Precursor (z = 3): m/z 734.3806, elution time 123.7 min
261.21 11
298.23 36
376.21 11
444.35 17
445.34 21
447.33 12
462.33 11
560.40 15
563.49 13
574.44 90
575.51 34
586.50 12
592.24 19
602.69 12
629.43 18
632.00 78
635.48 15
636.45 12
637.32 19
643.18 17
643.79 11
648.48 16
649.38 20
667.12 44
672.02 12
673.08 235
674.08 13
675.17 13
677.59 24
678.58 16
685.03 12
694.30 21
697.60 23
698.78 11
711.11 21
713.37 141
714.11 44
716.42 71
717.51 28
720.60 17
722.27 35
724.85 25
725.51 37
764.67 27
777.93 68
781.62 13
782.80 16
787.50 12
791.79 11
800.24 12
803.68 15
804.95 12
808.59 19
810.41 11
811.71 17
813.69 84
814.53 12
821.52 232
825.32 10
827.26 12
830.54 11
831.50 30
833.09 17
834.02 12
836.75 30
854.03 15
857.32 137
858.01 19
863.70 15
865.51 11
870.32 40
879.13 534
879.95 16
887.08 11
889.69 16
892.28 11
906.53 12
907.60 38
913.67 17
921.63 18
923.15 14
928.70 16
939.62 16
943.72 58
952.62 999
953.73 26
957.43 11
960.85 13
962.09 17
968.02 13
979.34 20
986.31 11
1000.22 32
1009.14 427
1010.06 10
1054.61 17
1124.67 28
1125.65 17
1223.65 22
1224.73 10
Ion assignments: 574.44 (y10^2+); 632.00 (y11^2+ +D); 777.93 (y13^2+ +EY); 821.52 (y14^2+ +S); 879.13 (y15^2+ +D); 952.62 (y16^2+ +F); 1009.14 (y17^2+ +I); 673.08 (y17^3+); 298.23 (b3 +ALI); 764.67 (b13^2+); 813.69 (b14^2+ +V); 713.37 (y12^2+ or y7-H2O)
Best candidate: ALIFDSEYDPYRGVISSIR
ID confidence: confident, 99%
Calculated monoisotopic mass: 2200.1164 Da; Backbone bonds with an ion: 9 of 18; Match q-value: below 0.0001; Protein match: Elongation factor 4 (lepA, A6QHC7); Species: Staphylococcus aureus; Observed mass: 2200.120 Da

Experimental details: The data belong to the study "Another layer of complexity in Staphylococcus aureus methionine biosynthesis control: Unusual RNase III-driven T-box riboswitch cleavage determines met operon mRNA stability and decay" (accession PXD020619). The sample is from Staphylococcus aureus subsp. aureus str. Newman. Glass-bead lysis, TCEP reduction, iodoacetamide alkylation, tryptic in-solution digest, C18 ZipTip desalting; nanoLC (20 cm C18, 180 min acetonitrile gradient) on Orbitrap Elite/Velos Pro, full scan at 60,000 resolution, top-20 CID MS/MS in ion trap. Protease used: trypsin. Fragmentation was done with CID. Low-resolution MS/MS; allow 0.5 m/z on fragment masses.